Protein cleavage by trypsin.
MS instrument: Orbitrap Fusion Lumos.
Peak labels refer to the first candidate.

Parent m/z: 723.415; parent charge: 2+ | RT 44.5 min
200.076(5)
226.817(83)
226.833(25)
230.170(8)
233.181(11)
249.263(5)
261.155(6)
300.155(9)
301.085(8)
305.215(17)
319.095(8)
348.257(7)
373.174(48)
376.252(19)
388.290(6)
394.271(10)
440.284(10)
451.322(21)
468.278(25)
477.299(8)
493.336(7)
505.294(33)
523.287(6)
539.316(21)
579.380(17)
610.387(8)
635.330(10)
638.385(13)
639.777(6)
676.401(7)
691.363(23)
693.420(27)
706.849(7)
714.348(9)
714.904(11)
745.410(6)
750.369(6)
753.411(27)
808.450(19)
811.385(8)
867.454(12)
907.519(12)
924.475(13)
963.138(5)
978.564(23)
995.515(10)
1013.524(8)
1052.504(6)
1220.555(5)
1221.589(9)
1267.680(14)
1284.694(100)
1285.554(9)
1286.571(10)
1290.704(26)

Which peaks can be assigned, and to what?
451.322 y1; 579.380 y3; 693.420 y4; 808.450 y5; 907.519 y6; 978.564 y7; 468.278 b1; 539.316 b2; 638.385 b3; 753.411 b4; 867.454 b5; 924.475 b6; 995.515 b7; 676.401 y4-NH3; 440.284 a1; 610.387 a3; 714.904 p-NH3 2+; 305.215 intact tag

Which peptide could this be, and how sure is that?
1. [+304.2071]-YAVDNGAK[+304.2071] (prob. 0.99)

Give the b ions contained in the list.
b1, b2, b3, b4, b5, b6 and b7.